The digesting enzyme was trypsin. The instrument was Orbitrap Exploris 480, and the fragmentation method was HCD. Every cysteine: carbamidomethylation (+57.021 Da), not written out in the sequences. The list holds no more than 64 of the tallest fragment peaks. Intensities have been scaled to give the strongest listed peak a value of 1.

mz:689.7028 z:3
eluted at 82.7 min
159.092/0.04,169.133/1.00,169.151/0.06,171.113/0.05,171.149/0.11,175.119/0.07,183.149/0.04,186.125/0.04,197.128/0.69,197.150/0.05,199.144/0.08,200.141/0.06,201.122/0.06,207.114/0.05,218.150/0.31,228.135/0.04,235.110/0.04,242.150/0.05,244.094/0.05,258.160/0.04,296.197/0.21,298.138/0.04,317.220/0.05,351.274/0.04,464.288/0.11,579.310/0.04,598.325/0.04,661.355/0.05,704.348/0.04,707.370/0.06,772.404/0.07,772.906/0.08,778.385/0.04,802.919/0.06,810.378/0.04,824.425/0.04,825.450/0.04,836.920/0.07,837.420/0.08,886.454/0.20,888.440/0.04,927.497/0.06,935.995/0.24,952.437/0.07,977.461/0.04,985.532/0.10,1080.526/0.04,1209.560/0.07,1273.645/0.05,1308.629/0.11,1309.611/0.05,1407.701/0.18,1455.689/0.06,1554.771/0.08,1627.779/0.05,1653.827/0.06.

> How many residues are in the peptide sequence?
It contains 21 residues.

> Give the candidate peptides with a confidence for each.
PVVVENRPGAGGNLGADFVAK
Reliability: 0.99

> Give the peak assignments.
169.133: a_2; 171.113: LG internal; 171.149: VV-CO internal; 197.128: b_2; 199.144: VV internal; 200.141: y_2-H2O; 201.122: y_2-NH3; 218.150: y_2; 228.135: NL internal; 242.150: LGA internal; 244.094: EN internal; 296.197: b_3; 317.220: y_3; 464.288: y_4; 579.310: y_5; 707.370: y_7; 772.404: y_16^2+; 772.906: y_16^2+ 13C; 836.920: y_17^2+; 837.420: y_17^2+ 13C; 886.454: y_18^2+; 927.497: y_19-NH3^2+; 935.995: y_19^2+; 985.532: y_20^2+; 1273.645: y_14

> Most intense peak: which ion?
m/z 169.133 represents a_2, namely the first 2 residues (PV), charge 1+, minus CO.